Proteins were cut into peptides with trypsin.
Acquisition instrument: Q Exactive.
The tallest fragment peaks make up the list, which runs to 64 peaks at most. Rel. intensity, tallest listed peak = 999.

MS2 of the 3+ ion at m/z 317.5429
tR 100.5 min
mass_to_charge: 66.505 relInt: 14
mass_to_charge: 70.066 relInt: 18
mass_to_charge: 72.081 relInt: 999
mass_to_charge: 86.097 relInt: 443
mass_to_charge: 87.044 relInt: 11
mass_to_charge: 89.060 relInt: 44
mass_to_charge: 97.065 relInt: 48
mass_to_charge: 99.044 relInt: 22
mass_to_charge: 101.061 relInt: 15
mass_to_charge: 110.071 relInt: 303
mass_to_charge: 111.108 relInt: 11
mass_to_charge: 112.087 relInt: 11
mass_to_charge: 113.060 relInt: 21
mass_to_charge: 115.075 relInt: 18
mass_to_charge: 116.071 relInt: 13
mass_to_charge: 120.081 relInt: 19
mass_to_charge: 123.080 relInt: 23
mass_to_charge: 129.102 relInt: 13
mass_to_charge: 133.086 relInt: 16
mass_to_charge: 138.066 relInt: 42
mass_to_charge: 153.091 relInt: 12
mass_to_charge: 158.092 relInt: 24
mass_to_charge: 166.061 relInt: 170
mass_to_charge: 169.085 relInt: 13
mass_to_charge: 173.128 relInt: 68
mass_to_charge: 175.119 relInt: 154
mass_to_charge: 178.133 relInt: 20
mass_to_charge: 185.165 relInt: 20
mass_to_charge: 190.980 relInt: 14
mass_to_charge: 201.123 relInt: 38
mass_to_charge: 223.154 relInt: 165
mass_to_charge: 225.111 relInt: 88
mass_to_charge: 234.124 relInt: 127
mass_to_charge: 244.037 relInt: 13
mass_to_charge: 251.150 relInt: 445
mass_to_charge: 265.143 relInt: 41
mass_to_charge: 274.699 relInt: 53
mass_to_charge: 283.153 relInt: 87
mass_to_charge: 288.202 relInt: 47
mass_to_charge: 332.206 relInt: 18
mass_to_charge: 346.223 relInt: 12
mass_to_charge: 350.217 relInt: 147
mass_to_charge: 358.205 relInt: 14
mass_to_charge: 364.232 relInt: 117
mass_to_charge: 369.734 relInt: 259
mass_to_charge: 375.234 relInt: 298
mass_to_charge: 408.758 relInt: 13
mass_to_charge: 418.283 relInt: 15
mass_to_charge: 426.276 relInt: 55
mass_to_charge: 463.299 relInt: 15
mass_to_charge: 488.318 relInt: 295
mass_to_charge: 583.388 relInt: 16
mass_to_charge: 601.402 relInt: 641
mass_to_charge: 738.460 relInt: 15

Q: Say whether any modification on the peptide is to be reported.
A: No, nothing to report.

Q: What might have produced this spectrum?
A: VLHLLSLR
Conf.: firm, 99%

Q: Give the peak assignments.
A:
  175.12 y(1)
  288.20 y(2)
  375.23 y(3)
  488.32 y(4)
  601.40 y(5)
  738.46 y(6)
  369.73 y(6)²⁺
  426.28 y(7)²⁺
  350.22 b(3)
  463.30 b(4)
  158.09 y(1)-NH3
  358.21 y(3)-NH3
  583.39 y(5)-H2O
  332.21 b(3)-H2O
  185.17 a(2)
  173.13 int. LS-CO
  201.12 int. LS
  223.15 int. LH-CO
  251.15 int. LH
  364.23 int. LHL
  72.08 immonium V
  86.10 immonium L/I
  110.07 immonium H
  112.09 immonium R-NH3

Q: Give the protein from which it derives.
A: Protein DSS4 (DSS4, P32601), residues 128 to 135.